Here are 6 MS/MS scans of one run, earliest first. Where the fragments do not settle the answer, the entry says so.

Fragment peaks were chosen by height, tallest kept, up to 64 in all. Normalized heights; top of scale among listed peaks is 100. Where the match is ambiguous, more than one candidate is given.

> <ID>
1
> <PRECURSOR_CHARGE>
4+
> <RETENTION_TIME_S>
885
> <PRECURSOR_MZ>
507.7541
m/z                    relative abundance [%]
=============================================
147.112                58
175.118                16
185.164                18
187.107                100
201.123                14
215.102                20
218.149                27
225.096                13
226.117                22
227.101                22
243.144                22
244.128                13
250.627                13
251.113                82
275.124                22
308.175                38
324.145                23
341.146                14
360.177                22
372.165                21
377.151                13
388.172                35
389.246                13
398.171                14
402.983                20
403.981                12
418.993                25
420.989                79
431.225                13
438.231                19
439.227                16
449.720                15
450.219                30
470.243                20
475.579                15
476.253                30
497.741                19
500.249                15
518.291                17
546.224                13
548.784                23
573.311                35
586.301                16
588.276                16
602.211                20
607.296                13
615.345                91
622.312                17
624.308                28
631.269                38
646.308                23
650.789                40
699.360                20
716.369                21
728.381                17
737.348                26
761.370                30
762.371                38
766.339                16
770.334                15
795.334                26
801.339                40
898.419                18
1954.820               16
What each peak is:
147.112 → y1 +K
389.246 → y3 +NK
518.291 → y4 +E
615.345 → y5 +P
308.175 → y5 2+
244.128 → b2 +KD
699.360 → b6
650.789 → b11 2+
226.117 → b2-H2O
227.101 → b2-NH3
341.146 → internal PEN
602.211 → internal PMEED
Interpretation: KDTKPEPMEEDLPENKK (90%)
Precursor mass error: -0.4 ppm
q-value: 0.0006

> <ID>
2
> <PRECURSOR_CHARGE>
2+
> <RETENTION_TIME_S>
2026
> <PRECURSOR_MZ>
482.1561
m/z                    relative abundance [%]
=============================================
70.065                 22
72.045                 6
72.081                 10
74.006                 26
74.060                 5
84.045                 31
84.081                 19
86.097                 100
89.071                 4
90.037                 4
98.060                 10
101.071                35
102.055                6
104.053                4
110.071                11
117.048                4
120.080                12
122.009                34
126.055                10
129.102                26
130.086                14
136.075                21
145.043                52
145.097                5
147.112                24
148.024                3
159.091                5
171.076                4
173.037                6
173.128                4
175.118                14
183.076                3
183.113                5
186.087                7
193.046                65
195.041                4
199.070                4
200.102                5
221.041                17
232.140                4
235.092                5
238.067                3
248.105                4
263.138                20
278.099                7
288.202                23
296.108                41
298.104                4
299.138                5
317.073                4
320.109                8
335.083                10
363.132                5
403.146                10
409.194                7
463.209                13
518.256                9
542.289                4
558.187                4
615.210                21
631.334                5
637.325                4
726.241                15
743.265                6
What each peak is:
147.112 → y1 +K
296.108 → y2 +C[+45.9877]
409.194 → y3 +I
558.187 → y4 +C[+45.9877]
615.210 → y5 +G
743.265 → y6 +Q
221.041 → b2 +C[+45.9877]A
129.102 → y1-H2O
130.086 → y1-NH3
278.099 → y2-H2O
726.241 → y6-NH3
122.009 → a1
193.046 → a2
320.109 → internal GC[+45.9877]I
335.083 → internal QGC[+45.9877]
84.045 → immonium Q-NH3
84.081 → immonium K-NH3
86.097 → immonium L/I
101.071 → immonium Q
Interpretation: C[+45.9877]AQGC[+45.9877]IC[+45.9877]K (90%)

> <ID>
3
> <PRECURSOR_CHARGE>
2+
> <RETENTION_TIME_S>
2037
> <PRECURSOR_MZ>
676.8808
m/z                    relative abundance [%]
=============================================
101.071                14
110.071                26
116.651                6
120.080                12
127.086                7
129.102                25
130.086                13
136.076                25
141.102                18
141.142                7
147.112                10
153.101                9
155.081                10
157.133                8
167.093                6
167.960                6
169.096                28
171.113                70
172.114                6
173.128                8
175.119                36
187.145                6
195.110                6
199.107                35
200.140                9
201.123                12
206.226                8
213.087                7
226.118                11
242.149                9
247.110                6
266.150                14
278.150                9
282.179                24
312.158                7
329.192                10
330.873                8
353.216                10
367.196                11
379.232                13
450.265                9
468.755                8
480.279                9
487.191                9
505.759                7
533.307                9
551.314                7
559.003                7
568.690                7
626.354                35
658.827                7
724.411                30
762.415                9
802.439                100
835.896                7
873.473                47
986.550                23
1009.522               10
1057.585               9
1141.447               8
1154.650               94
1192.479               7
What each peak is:
175.119 → y1 +R
802.439 → y8
873.473 → y9 +A
986.550 → y10 +L
1057.585 → y11 +A
1154.650 → y12 +P
626.354 → y13 2+ +P
199.107 → b2 +TP
367.196 → b4 +PA
480.279 → b5 +L
551.314 → b6 +A
278.150 → b3-H2O
533.307 → b6-H2O
171.113 → a2
141.102 → internal PA-CO
169.096 → internal PA
173.128 → internal SL-CO
195.110 → internal PP
201.123 → internal SL
266.150 → internal PPA
282.179 → internal PAL
353.216 → internal PALA
379.232 → internal PPAL
450.265 → internal PPALA
172.114 → a2 13C
Interpretation: TPPALAPASLTSAR (99%)
Precursor mass error: +0.8 ppm
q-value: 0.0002
Protein match: Serine/arginine repetitive matrix 2 (SRRM2, A0A8C0T621)

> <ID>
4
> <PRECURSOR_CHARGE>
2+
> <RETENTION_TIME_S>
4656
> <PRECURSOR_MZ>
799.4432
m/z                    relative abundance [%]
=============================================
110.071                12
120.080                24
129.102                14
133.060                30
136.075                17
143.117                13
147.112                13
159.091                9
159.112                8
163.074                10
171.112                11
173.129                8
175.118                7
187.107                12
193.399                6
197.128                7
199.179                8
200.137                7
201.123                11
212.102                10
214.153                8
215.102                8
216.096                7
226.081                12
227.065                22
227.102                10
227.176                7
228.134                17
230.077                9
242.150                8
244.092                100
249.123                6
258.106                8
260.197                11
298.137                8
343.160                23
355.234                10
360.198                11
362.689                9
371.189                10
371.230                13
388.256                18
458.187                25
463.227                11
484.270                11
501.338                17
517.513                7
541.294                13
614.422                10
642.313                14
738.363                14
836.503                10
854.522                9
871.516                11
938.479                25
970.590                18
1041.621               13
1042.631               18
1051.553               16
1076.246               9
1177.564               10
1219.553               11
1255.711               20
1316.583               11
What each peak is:
147.112 → y1 +K
260.197 → y2 +L
388.256 → y3 +Q
501.338 → y4 +L
614.422 → y5 +L
871.516 → y7 +QE
970.590 → y8 +V
1041.621 → y9 +A
1255.711 → y11 +DV
244.092 → b2 +DQ
343.160 → b3 +V
458.187 → b4 +D
129.102 → y1-H2O
371.230 → y3-NH3
226.081 → b2-H2O
227.065 → b2-NH3
216.096 → a2
355.234 → internal LLQ
371.189 → internal QEL
Interpretation: DQVDVAVQELLQLK (99%)
Precursor mass error: -0.3 ppm
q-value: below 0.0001
Protein match: Bifunctional glutamate/proline--tRNA ligase (EPRS1, A0A8P0SFT2)

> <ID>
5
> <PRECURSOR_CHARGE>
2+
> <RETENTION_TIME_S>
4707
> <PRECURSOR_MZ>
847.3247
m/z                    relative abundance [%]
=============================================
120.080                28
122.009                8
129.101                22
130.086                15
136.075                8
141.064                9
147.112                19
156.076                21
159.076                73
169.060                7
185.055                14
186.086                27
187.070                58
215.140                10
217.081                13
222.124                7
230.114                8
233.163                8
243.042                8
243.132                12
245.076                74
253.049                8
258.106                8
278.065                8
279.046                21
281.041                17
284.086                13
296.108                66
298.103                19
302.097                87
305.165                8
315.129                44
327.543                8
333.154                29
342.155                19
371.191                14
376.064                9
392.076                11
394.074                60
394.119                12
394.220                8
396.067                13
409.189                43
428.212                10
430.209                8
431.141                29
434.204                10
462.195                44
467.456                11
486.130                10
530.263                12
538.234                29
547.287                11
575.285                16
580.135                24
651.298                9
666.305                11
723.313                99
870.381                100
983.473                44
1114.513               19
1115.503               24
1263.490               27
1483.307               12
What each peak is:
147.112 → y1 +K
296.108 → y2 +C[+45.9877]
409.189 → y3 +I
538.234 → y4 +E
723.313 → y6 +GQ
870.381 → y7 +F
983.473 → y8 +L
1114.513 → y9 +M
1263.490 → y10 +C[+45.9877]
187.070 → b2 +DA
302.097 → b3 +D
431.141 → b4 +E
580.135 → b5 +C[+45.9877]
129.101 → y1-H2O
130.086 → y1-NH3
169.060 → b2-H2O
284.086 → b3-H2O
159.076 → a2
186.086 → internal GQ
215.140 → internal EI-CO
217.081 → internal DE-CO
230.114 → internal QE-CO
243.132 → internal EI
245.076 → internal DE
253.049 → internal C[+45.9877]M-CO
258.106 → internal QE
279.046 → internal EC[+45.9877]
281.041 → internal C[+45.9877]M
315.129 → internal GQE
333.154 → internal FGQ
371.191 → internal QEI
376.064 → internal DEC[+45.9877]-H2O
394.074 → internal DEC[+45.9877]
428.212 → internal GQEI
462.195 → internal FGQE
120.080 → immonium F
Interpretation: DADEC[+45.9877]MLFGQEIC[+45.9877]K (90%)

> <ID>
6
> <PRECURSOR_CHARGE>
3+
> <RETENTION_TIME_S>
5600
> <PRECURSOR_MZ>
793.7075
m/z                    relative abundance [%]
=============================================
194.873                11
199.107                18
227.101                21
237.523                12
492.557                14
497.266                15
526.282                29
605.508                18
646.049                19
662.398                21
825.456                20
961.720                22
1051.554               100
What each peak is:
662.398 → y5
825.456 → y6 +Y
1051.554 → y8 +PE
526.282 → y8 2+
199.107 → internal PE-CO
227.101 → internal PE
Interpretation: VFIM[+15.9949]DSC[+45.9877]DELIPEYLNFIR (60%)

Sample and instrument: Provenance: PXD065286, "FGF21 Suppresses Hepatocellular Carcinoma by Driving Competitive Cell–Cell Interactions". Sample species: Canis lupus familiaris. The study asks how oncogenic hepatocytes trigger cell competition through FGF21, and whether S-nitrosylation of ASK1 drives this. This proteomics run maps S-nitrosylated cysteines on FLAG-tagged canine ASK1 from MDCK cells after tetracycline-induced Scrib knockdown. The peptides come from proteins digested with trypsin. Acquired on Q Exactive.